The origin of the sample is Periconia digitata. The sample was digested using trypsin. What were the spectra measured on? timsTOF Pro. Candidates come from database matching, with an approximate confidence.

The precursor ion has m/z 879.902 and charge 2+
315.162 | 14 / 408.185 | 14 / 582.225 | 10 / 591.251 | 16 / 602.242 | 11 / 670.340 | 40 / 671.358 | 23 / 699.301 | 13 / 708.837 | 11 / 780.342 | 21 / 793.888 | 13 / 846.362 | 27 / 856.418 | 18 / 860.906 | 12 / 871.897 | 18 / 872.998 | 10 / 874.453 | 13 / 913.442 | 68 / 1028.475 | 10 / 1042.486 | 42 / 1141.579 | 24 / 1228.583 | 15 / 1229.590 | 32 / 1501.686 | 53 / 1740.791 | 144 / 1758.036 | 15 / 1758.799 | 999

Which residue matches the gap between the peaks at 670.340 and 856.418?
The spacing comes out at 186.078. That corresponds to tryptophan (W), residue mass 186.079.

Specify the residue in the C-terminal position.
K (lysine).

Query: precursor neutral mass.
Using (m/z − 1.00728) × 2, the mass is 1757.789 Da.

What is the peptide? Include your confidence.
EQSWSVEGWGETVHK
Certainty: very high

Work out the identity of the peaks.
y6 670.340; b6-H2O 699.301; b7 846.362; y7 856.418; y8 913.442; y9 1042.486; y11 1228.583; y13 1501.686; prec 1758.799

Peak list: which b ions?
b7.